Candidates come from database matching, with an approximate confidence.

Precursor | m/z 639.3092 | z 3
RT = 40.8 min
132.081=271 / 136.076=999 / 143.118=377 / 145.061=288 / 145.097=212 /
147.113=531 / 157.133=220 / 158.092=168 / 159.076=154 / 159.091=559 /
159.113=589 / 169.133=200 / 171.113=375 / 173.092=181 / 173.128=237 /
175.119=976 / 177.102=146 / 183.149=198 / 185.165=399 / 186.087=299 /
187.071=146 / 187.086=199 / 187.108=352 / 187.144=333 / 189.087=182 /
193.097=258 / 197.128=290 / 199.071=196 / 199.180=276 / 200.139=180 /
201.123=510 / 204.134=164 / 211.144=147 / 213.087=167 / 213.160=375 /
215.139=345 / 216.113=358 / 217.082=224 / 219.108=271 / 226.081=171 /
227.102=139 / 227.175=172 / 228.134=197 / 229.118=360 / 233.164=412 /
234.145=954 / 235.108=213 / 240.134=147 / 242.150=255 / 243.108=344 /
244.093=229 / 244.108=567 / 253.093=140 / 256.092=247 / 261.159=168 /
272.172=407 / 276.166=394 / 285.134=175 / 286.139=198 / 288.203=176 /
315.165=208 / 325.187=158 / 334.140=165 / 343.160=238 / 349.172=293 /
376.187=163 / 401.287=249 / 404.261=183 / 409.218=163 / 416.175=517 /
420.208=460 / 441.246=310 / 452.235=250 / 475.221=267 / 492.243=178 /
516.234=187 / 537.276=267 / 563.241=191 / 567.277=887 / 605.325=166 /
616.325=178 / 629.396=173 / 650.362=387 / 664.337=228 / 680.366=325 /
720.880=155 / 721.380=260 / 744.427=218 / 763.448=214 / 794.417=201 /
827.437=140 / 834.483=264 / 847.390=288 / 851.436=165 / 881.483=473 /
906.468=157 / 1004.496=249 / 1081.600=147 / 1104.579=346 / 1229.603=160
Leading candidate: FMHFINGFNQLFADSK [about even] or FMHFINGFNQIFADSK [about even]
Annotation (top candidate):
y2 234.15
y5 567.28
y1 147.11
b3 416.18
y4 420.21
y6 680.37
y3 349.17
b7 847.39
b4 563.24

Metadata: Protease: trypsin. Note that the data were acquired on Q Exactive with HCD fragmentation.